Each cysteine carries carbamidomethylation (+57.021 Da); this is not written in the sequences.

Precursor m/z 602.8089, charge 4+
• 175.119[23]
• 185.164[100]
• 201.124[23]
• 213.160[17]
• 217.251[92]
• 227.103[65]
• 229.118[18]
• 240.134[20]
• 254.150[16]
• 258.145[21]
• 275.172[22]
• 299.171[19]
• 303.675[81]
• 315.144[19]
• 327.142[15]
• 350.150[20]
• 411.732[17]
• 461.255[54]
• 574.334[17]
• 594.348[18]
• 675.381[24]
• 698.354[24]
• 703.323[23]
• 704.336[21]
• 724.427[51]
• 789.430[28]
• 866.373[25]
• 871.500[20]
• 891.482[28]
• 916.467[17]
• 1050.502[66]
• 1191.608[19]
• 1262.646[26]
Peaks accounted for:
* 275.17 = y2 +QK
* 461.26 = y3 +W
* 574.33 = y4 +L
* 675.38 = y5 +T
* 789.43 = y6 +N
* 213.16 = b2 +IV
* 1191.61 = b10
* 1262.65 = b11 +A
* 258.15 = y2-NH3
* 185.16 = a2
Potential peptides:
  IVDAWNEHLIAPEMNTLWQK: fairly confident
Modifications: none
Chemical formula: C110H166N28O31S
Calculated mass: 2407.1995 Da
Mass error: +2.9 ppm
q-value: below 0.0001
Observed mass: 2407.206 Da
Order not shown by the fragments: I1-V2, D3-I10, P12-M14, Q19-K20

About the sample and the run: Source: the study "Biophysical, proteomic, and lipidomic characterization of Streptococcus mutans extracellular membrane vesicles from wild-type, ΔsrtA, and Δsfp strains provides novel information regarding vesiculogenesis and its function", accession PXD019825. In terms of species, the sample is from Streptococcus mutans serotype C. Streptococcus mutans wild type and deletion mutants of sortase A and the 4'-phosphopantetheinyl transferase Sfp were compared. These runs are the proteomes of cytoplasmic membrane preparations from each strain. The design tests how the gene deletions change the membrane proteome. The sample: material: cytoplasmic membrane; medium: Terleckyj defined medium; genotype: wild type. Digestion enzyme: trypsin. Acquired on Q Exactive HF.